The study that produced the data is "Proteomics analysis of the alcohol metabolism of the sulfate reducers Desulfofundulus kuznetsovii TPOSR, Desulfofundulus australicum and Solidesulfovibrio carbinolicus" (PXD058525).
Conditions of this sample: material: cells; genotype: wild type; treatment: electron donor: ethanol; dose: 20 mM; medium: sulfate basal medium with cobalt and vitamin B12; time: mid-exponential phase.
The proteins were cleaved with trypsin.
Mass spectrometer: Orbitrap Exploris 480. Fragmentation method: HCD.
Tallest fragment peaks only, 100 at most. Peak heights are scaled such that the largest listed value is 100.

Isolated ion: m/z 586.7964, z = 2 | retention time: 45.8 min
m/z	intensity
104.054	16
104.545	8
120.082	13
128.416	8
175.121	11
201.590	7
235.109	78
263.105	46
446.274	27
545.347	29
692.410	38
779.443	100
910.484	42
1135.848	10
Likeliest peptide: DFMSFVASIR
Probability correct: 99%
Lower-ranked matches: none in contention
Modified residues: none; Formula: C53H81N13O15S; Calculated mass: 1171.5696 Da; Error: +7.4 ppm; From protein: GTP 3',8-cyclase (moaA, A0A4P6HQA5); Residues: 82-91; Precursor neutral mass: 1171.578 Da
Peak assignments:
y1 175.12
y4 446.27
y5 545.35
y6 692.41
y7 779.44
y8 910.48
b2 263.11
a2 235.11
imm. M 104.05
imm. F 120.08